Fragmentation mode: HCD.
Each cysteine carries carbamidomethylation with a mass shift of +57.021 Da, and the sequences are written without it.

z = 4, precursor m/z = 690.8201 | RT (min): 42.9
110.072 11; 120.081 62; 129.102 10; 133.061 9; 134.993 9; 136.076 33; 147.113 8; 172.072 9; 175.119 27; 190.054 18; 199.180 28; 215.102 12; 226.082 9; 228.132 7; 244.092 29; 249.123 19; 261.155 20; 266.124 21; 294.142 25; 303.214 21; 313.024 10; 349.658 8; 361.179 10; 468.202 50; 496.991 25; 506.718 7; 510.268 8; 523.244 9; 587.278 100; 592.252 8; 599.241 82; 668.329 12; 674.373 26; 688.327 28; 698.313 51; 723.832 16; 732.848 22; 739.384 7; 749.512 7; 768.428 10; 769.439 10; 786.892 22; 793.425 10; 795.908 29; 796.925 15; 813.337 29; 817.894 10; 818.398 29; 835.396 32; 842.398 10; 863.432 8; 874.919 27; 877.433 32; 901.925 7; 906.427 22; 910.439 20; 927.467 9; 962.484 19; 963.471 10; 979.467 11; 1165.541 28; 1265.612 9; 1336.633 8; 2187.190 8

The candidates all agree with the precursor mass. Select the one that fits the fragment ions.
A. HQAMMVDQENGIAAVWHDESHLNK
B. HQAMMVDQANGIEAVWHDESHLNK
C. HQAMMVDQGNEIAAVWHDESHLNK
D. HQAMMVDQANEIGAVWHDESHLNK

B, namely HQAMMVDQANGIEAVWHDESHLNK. Matched b and y ion counts: 14 for A, 19 for B, 14 for C and 17 for D.

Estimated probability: 0.99
Peaks accounted for: 110.07 immonium H; 129.10 y1-18; 147.11 y1; 261.16 y2; 266.12 b2; 349.66 b6^2; 468.20 b4; 506.72 b9^2; 592.25 b11^2; 599.24 b5; 668.33 y11^2; 688.33 y18^3; 698.31 b6; 723.83 y12-18^2; 732.85 y12^2; 813.34 b7; 817.89 y14^2; 842.40 y7; 874.92 y15^2; 901.93 y16-17^2; 910.44 y16^2; 979.47 y8; 1165.54 y9